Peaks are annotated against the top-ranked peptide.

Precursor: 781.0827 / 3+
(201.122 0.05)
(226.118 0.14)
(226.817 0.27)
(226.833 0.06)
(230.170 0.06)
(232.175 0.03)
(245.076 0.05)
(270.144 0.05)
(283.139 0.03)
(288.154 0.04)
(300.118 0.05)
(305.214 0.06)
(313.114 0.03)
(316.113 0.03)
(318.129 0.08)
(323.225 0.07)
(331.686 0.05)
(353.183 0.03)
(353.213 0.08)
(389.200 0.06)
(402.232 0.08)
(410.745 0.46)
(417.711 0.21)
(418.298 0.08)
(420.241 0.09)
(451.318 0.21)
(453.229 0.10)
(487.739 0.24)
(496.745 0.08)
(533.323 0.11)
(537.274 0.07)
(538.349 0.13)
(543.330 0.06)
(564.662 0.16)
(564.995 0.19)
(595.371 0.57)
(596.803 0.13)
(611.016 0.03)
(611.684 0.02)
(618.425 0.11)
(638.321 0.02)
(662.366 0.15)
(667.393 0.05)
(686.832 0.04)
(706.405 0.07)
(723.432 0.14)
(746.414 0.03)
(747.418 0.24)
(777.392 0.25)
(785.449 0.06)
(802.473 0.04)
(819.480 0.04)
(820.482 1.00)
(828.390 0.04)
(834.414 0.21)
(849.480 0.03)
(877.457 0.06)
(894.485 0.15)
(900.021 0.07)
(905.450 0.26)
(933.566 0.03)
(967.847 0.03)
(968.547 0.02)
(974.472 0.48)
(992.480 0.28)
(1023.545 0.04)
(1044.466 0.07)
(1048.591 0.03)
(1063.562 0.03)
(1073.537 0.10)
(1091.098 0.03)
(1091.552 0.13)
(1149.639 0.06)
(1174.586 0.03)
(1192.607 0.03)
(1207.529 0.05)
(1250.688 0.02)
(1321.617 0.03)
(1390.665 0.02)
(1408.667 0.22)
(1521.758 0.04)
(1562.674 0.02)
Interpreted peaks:
ion	m/z
y5	820.482
y3	595.371
b7-H2O	974.472
y5++	410.745
b7	992.480
b6	905.450
b4	777.392
b11	1408.667
b5	834.414
y1	451.318
b3	662.366
y4	723.432
internal PQ	226.118
b8	1091.552
y2	538.349
b2	533.323
b8-H2O	1073.537
b1	420.241
y5-NH3++	402.232
y4-H2O++	353.213
internal TTD	318.129
y4-NH3	706.405
internal SVTT	389.200
y8	1149.639
cleaved tag	305.214
a6	877.457
internal TTD-H2O	300.118
internal ED	245.076
internal VT	201.122
internal SVT-H2O	270.144
internal SVT	288.154
y5-H2O	802.473
b12	1521.758
y6	933.566
y7	1048.591
b9	1192.607
internal PQG	283.139
a8	1063.562
b9-H2O	1174.586
y9	1250.688
b11-H2O	1390.665
Call: [+304.2071]-DIEDGASVTTDLPQGSK[+304.2071]
How sure: secure, 99%
Modifications: a TMTpro tag on the N-terminus and a TMTpro tag on K17
Calculated mass: 2340.2306 Da
Explained intensity: 66%
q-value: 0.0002
Species: Bdellovibrio bacteriovorus
Neutral mass: 2340.226 Da
Residues whose order the peaks leave open: none

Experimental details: The sample was prepared from Bdellovibrio bacteriovorus HD100. Peptides were produced with trypsin as the protease. Mass spectrometer: Orbitrap Fusion Lumos.